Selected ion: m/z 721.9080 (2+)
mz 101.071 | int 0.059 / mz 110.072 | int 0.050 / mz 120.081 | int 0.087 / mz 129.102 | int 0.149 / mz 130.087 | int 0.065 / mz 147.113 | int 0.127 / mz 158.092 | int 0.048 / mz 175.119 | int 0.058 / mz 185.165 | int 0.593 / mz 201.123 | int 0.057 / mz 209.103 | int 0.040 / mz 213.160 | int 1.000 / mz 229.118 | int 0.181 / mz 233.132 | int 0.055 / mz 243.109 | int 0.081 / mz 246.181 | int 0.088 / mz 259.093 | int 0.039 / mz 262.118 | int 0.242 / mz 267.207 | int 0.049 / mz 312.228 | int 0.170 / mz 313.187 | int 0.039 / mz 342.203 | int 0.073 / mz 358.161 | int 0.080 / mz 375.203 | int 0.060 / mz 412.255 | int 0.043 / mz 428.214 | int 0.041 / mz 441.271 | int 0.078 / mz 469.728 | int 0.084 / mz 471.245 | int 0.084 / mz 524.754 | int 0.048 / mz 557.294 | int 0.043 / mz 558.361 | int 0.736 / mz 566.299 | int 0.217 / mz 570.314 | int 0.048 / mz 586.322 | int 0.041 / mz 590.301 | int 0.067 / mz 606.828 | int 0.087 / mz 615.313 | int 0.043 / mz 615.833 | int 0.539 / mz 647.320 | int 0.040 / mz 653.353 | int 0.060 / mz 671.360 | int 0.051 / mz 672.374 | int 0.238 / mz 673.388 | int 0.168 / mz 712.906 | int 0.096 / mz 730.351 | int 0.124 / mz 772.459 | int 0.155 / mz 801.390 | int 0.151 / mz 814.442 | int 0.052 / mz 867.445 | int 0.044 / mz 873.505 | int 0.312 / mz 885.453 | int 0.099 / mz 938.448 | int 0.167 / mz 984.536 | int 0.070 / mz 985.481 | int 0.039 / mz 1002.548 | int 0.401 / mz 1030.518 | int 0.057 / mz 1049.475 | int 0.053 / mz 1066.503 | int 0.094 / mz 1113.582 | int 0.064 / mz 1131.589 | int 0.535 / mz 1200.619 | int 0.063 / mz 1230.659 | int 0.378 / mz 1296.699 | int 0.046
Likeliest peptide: VLVEETVDPSKVK [almost certain]
Error: -0.9 ppm
Explained intensity: 79%
Cleavages seen: 10 of 12
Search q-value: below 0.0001
Taxon: Drosophila melanogaster
Residues the ladder does not order: P9-K11
What each peak is: 213.16 = b2, 558.36 = y5, 185.17 = a2, 615.83 = y11²⁺, 1131.59 = y10, 1002.55 = y9, 1230.66 = y11, 873.51 = y8, 672.37 = y12²⁺, 566.30 = y10²⁺, 229.12 = internal VE, 312.23 = b3, 673.39 = y6, 772.46 = y7, 129.10 = y1-H2O, 147.11 = y1, 885.45 = b8, 712.91 = prec-H2O²⁺, 246.18 = y2, 606.83 = y11-H2O²⁺, 471.25 = internal LVEE, 358.16 = internal VEE, 441.27 = b4, 342.20 = internal LVE, 984.54 = y9-H2O, 130.09 = y1-NH3, 1113.58 = y10-H2O, 653.35 = b6-H2O, 201.12 = internal TV, 671.36 = b6, 570.31 = b5, 1296.70 = b12, 867.45 = b8-H2O, 412.26 = internal PSKV, 557.29 = y10-H2O²⁺, 428.21 = internal DPSK, 313.19 = internal PSK, 259.09 = internal EE
Looks chimeric with: FNIQHAGYYATR [z=2] - 175.12 = y1, 262.12 = b2, 375.20 = b3, 730.35 = y6, 801.39 = y7, 938.45 = y8, 1066.50 = y9

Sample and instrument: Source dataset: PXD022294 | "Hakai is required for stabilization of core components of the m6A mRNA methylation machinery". Organism(s): Drosophila melanogaster. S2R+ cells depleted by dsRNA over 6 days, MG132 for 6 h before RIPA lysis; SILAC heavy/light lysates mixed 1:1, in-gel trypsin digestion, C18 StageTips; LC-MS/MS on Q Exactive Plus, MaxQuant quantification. Sample conditions: strain: S2R+; material: cells; genotype: control knockdown (lacZ dsRNA). Cleavage enzyme: trypsin. Fragmentation: HCD; instrument: Q Exactive Plus.